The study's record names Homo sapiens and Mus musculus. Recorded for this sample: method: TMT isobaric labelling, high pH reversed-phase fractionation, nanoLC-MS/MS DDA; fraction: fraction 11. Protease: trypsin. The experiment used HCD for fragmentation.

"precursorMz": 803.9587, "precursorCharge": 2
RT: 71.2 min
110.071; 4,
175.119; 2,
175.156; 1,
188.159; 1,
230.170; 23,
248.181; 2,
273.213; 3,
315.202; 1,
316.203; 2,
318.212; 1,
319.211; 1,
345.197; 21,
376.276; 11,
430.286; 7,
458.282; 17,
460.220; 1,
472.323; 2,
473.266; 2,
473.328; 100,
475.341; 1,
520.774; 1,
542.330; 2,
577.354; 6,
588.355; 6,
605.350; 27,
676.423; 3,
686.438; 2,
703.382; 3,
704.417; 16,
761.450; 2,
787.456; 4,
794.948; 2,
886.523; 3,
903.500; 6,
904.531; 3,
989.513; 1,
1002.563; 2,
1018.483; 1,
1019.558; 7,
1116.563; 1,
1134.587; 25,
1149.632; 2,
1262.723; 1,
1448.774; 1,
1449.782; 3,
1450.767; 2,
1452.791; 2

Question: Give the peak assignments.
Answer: {"230.170": "tag ion", "345.197": "b1", "376.276": "y1", "430.286": "a2", "458.282": "b2", "473.328": "y2", "577.354": "a3", "588.355": "y3", "605.350": "b3", "676.423": "a4", "703.382": "y4", "704.417": "b4", "787.456": "b5-H2O", "794.948": "parent-H2O²⁺", "886.523": "b6-H2O", "903.500": "y6", "904.531": "b6", "1002.563": "y7", "1019.558": "b7", "1134.587": "b8", "1149.632": "y8", "1262.723": "y9"}

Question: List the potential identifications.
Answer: (+229.16)-DLFVTVDDPK(+229.16)
Reliability: 99%
Lower-ranked matches: none

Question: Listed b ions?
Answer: b1, b2, b3, b4, b6, b7 and b8.

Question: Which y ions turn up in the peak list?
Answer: y1, y2, y3, y4, y6, y7, y8 and y9.

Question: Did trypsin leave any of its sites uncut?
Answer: None were missed.